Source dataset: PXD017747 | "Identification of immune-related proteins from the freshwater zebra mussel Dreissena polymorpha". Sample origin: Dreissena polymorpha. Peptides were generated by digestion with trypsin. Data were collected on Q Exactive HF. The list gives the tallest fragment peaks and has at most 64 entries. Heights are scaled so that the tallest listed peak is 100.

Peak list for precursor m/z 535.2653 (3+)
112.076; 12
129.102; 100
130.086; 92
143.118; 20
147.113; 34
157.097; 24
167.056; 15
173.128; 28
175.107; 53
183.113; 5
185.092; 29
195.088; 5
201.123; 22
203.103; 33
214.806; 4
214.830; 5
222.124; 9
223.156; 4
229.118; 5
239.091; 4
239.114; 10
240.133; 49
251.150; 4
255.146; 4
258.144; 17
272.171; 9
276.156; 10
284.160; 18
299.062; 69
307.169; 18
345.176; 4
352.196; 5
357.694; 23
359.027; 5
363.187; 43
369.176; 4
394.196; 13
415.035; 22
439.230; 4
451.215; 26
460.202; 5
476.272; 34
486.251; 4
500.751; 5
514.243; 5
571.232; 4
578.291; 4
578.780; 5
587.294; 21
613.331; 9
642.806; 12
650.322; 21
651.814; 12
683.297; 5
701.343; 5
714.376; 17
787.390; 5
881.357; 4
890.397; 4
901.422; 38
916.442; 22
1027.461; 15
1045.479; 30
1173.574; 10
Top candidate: TTVEKESDTHISEK - 99%
Modifications: none
Chemical formula: C66H110N18O28
Organism: Dreissena polymorpha
Observed mass: 1602.774 Da
Fragment assignments: y(1) (147.113); y(2) (276.156); y(3) (363.187); y(4) (476.272); y(5) (613.331); y(5)^2 (307.169); y(6) (714.376); y(6)^2 (357.694); y(8) (916.442); y(9) (1045.479); y(10) (1173.574); y(10)^2 (587.294); y(11)^2 (651.814); y(12)^2 (701.343); b(2) (203.103); y(1)-18 (129.102); y(1)-17 (130.086); y(2)-18 (258.144); y(3)-18 (345.176); y(9)-18 (1027.461); y(9)-18^2 (514.243); y(10)-18^2 (578.291); y(10)-17^2 (578.780); y(11)-18^2 (642.806); b(2)-18 (185.092); b(3)-18 (284.160); a(2) (175.107); internal-TV-28 (173.128); internal-TV-18 (183.113); internal-TV (201.123); internal-HI-28 (223.156); internal-VE (229.118); internal-TH (239.114); internal-HI (251.150); internal-THI (352.196); internal-THIS (439.230); internal-KESD (460.202)